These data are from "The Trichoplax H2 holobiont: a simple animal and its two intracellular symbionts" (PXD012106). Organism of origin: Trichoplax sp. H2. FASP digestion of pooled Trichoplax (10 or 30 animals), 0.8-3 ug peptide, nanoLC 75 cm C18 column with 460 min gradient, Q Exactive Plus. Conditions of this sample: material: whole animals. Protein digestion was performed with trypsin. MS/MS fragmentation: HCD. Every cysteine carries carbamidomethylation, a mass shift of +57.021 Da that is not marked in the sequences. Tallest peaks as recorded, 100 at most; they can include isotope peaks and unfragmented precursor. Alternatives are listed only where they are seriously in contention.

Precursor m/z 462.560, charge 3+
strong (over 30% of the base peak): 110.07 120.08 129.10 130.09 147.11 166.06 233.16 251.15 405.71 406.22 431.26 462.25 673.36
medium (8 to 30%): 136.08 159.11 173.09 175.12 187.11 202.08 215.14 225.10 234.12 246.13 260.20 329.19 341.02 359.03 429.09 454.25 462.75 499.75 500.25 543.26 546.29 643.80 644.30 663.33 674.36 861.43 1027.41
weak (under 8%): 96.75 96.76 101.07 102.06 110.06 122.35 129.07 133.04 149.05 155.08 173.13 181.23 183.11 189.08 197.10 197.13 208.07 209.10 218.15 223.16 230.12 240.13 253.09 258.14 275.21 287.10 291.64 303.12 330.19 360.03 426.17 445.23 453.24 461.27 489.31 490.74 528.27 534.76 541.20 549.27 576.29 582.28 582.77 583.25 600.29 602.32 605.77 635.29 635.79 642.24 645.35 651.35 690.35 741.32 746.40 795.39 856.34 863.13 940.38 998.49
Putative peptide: VSNSHDTVDGNIK - almost certain, 99%
Chemical formula: C56H92N18O23 | Monoisotopic mass: 1384.6583 Da | Share of listed intensity explained: 40% | Bonds covered: 11 of 12 | From protein: Myosin motor domain-containing protein (TRIADDRAFT_24346, B3RU37) | Residues: 1388-1400 | Residues the ladder does not order: G10-N11
Assigned peaks:
- 129.10: y1-H2O
- 110.07: Imm-H
- 147.11: y1
- 130.09: y1-NH3
- 431.26: y4
- 499.75: y9++
- 643.80: y12++
- 159.11: a2
- 861.43: y8
- 644.30: y12++ M+1
- 546.29: y5
- 187.11: b2
- 260.20: y2
- 500.25: y9++ M+1
- 543.26: y10++
- 746.40: y7
- 635.29: y12-NH3++
- 645.35: y6
- 998.49: y9
- 426.17: int SNSH
- 600.29: y11++
- 287.10: int DGN
- 490.74: y9-H2O++
- 635.79: y12-NH3++ M+1
- 741.32: b7
- 528.27: y5-H2O